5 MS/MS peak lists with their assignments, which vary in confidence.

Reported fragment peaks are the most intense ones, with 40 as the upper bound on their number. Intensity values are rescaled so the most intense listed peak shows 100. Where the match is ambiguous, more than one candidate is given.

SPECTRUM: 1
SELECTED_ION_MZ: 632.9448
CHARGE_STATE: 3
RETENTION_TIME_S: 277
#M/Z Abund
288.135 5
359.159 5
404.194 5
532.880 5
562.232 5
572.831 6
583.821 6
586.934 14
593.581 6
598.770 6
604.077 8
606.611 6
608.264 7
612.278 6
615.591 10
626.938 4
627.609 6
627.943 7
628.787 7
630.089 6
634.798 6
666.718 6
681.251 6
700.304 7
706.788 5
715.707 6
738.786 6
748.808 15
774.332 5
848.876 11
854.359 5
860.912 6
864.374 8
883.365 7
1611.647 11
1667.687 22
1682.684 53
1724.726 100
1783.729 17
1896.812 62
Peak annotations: 359.159 = y4, 748.808 = y14(2+), 1682.684 = y15 +W, 1783.729 = y16 +T, 1667.687 = b14, 1724.726 = b15 +G, 883.365 = y16-H2O(2+), 404.194 = b7-H2O(2+), 854.359 = b15-NH3(2+), 626.938 = precursor-H2O(3+), 1896.812 = precursor, 288.135 = internal TW
Leading candidate: LTWASHEKM[Oxidation]HEGDEGPG
Estimated confidence: unlikely, 30%
Observed mass: 1895.813 Da

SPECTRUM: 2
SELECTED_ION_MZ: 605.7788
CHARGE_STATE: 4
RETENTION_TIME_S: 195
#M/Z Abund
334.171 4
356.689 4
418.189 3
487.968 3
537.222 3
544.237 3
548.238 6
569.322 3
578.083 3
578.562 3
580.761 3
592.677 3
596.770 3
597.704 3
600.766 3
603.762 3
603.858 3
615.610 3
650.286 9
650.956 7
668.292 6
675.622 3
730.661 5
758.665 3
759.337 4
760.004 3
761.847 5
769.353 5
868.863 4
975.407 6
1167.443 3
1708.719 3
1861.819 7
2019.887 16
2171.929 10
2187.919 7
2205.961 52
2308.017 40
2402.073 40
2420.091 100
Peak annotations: 356.689 = y6(2+), 1861.819 = y16, 650.286 = y17(3+) +S, 2019.887 = y18 +A, 2205.961 = y19 +W, 761.847 = b13(2+), 1708.719 = b15 +EG, 758.665 = b20(3+), 2187.919 = y19-H2O, 2420.091 = precursor
Leading candidate: LTWASHEKMHEGDEGPGHHHK
Estimated confidence: possible, 45%
Observed mass: 2419.086 Da

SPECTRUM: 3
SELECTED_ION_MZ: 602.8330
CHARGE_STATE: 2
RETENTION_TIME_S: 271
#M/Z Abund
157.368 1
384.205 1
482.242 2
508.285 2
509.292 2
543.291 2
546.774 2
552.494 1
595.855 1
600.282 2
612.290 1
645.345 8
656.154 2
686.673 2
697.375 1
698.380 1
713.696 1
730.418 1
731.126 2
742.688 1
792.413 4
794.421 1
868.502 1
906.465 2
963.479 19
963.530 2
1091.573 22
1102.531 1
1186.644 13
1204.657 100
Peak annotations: 508.285 = y4, 645.345 = y5 +H, 792.413 = y6 +F, 963.479 = y8 +GN, 482.242 = y8(2+), 1091.573 = y9 +K, 697.375 = b6, 543.291 = b5-NH3, 1204.657 = precursor
Leading candidate: IKGNFHAVYR
Estimated confidence: confident, 99%
Elemental formula: C56H85N17O13
Backbone bonds with an ion: 5 of 9
Source protein: Protein S100-A8 (S100A8, P05109)
Residues: 22-31
Observed mass: 1203.651 Da

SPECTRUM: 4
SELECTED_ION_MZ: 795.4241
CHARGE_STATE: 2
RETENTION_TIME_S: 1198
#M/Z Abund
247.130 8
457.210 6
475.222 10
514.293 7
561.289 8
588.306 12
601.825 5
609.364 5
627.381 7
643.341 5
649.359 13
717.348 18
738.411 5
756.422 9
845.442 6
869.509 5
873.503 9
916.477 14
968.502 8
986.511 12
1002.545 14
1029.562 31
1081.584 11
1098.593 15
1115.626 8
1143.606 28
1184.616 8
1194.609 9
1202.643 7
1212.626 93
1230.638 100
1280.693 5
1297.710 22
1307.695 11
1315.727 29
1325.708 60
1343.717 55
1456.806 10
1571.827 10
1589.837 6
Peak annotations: 247.130 = y2 +ID, 561.289 = y5 +NSI, 873.503 = y8 +KAL, 1002.545 = y9 +E, 1115.626 = y10 +L, 475.222 = b4, 588.306 = b5 +L, 717.348 = b6 +E, 845.442 = b7 +K, 916.477 = b8 +A, 1029.562 = b9 +L, 1143.606 = b10 +N, 1230.638 = b11 +S, 1343.717 = b12 +I, 1456.806 = b13 +I, 1098.593 = y10-NH3, 457.210 = b4-H2O, 1212.626 = b11-H2O, 1325.708 = b12-H2O, 1202.643 = a11, 1315.727 = a12, 1589.837 = precursor
Leading candidate: MLTELEKALNSIID
Estimated confidence: confident, 99%
Elemental formula: C69H120N16O24S
Backbone bonds with an ion: 10 of 13
Source protein: Protein S100-A8 (S100A8, P05109)
Residues: 1-14
Observed mass: 1588.834 Da

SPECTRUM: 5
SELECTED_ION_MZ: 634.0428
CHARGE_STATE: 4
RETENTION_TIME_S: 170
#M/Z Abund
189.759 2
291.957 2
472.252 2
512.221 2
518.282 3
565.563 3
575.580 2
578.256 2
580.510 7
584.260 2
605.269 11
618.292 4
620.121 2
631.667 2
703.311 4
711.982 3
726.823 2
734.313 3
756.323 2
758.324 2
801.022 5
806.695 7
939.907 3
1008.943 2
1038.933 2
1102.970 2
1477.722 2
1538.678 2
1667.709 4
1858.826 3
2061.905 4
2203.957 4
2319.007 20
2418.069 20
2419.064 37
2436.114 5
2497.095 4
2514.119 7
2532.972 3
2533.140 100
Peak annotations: 518.282 = y4, 584.260 = y11(2+), 2061.905 = y18, 2319.007 = y20 +WA, 580.510 = y20(4+), 472.252 = b4, 1538.678 = b13, 1667.709 = b14 +E, 575.580 = b15(3+) +G, 939.907 = b17(2+) +PG, 2418.069 = b21, 806.695 = b21(3+), 703.311 = b12-H2O(2+), 2533.140 = precursor, 2419.064 = b21 M+1
Leading candidate: LTWASHEKM[Oxidation]HEGDEGPGHHHKP
Estimated confidence: possible, 60%
Observed mass: 2532.142 Da

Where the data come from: The specimen is from Homo sapiens. Peptides were generated by digestion with trypsin. The instrument in this experiment was timsTOF Pro; ions were fragmented by CID.